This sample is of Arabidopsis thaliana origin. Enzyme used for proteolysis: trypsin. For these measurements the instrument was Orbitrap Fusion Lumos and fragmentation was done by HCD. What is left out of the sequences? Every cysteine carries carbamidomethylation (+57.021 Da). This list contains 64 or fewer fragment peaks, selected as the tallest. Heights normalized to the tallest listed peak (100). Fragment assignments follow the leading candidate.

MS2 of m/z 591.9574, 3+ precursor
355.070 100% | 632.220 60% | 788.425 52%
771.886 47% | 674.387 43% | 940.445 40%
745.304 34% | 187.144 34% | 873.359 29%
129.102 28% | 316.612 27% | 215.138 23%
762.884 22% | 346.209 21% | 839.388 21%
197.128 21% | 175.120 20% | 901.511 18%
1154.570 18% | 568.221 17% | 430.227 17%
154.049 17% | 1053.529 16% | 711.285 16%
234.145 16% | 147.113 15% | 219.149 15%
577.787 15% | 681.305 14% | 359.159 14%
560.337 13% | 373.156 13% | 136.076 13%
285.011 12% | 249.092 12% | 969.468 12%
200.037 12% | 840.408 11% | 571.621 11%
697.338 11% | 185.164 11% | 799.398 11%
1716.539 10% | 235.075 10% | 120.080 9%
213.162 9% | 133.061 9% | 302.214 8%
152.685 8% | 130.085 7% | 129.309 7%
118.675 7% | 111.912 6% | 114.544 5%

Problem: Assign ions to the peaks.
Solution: 129.102 -> y(1)-H2O; 130.085 -> y(1)-NH3; 147.113 -> y(1); 316.612 -> b(5) 2+; 346.209 -> y(3); 373.156 -> b(6) 2+; 560.337 -> y(5); 568.221 -> b(5)-CH4SO; 632.220 -> b(5); 674.387 -> y(7); 681.305 -> b(6)-CH4SO; 745.304 -> b(6); 788.425 -> y(8); 873.359 -> b(7); 901.511 -> y(9)

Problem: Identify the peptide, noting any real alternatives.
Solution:
#1 AHM(ox)M(ox)EIQINGGTIAQK 98%

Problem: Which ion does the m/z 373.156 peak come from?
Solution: The peak at m/z 373.156 belongs to b(6) 2+, i.e. the first 6 residues (AHMMEI), charge 2+.

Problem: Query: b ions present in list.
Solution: b5, b6 and b7.